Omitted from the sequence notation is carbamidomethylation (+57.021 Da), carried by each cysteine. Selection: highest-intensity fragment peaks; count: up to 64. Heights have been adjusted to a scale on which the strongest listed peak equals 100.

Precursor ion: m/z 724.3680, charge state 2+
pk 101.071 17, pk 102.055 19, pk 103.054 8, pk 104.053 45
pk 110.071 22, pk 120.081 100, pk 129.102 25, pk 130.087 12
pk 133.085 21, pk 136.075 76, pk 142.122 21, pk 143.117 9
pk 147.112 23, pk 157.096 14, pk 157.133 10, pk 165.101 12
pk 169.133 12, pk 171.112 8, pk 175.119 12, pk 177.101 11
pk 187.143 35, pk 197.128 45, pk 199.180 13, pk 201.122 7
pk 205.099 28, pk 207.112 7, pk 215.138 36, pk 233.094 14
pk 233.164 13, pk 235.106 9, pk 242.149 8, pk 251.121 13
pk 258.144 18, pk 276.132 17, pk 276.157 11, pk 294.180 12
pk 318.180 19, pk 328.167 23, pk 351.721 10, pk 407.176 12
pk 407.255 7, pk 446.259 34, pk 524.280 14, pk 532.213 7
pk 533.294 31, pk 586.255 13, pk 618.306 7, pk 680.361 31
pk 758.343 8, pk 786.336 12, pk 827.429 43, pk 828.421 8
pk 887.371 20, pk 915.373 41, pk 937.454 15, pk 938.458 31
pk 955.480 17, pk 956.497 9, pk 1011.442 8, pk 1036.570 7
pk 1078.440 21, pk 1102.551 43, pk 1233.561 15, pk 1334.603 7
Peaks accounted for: 120.08 immonium F | 104.05 immonium M | 197.13 b2-H2O | 1102.55 y9 | 827.43 y7 | 215.14 b2 | 187.14 a2 | 446.26 y4 | 533.29 y5 | 938.46 y8-NH3 | 680.36 y6 | 205.10 internal TM-CO | 129.10 y1-H2O | 328.17 b3-H2O | 147.11 y1 | 102.06 immonium E | 318.18 a3 | 258.14 y2-H2O | 276.13 internal FQ | 101.07 immonium Q | 955.48 y8 | 233.09 internal TM | 130.09 y1-NH3 | 407.18 internal MFQ | 276.16 y2 | 143.12 internal GI-CO | 235.11 internal FS | 171.11 internal GI | 207.11 internal FS-CO
Candidates, best first: {"ITMFQFFSGIEK": "almost certain"}
PTMs: none | Theoretical neutral mass: 1446.7217 Da | Bond coverage: 9 of 11 | Taxon: Rattus norvegicus | Peptide ends: one end was not made by the enzyme

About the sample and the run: Species of origin: Rattus norvegicus. The study asks how the nuclear transport receptor importin-7 (IPO7) promotes tension-induced osteogenesis during orthodontic tooth movement. Rat bone marrow mesenchymal stem cells (BMSCs) under cyclic tensile strain were lysed, IPO7 was immunoprecipitated with an IgG control, and the co-precipitated proteins were identified by LC-MS/MS. The sample: material: bone marrow mesenchymal stem cells (lysate); pull-down: anti-IPO7 antibody; extract: immunoprecipitate. Enzyme used for proteolysis: trypsin. Source instrument: Q Exactive. Processing: isotope clusters collapsed and converted to charge 1; other peaks left as measured.